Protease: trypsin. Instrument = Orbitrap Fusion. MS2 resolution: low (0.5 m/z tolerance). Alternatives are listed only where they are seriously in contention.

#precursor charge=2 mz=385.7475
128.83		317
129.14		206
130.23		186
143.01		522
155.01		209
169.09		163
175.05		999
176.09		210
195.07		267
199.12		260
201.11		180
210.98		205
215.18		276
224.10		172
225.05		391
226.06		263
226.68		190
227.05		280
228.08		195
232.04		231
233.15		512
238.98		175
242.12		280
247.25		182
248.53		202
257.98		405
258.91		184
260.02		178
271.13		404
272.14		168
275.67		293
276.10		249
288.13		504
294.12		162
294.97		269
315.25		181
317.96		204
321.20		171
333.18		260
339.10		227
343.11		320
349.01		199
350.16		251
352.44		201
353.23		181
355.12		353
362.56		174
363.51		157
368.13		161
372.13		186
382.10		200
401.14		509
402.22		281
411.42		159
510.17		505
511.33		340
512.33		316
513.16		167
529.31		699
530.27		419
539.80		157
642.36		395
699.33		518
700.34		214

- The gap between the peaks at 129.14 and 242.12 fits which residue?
  The match is leucine or isoleucine (L/I): gap 112.98, residue mass 113.08.

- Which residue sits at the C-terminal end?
  Arginine (R)

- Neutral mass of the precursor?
  769.480 Da, calculated as (m/z − 1.00728) × 2.

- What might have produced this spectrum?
  AGLQLLR (confidence 95%)

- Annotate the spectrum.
  y1 = 175.05, y2 = 288.13, y3 = 401.14, y4 = 529.31, y5 = 642.36, y6 = 699.33, y6^2 = 350.16, b2 = 129.14, b3 = 242.12, b3-H2O = 224.10, y6 13C = 700.34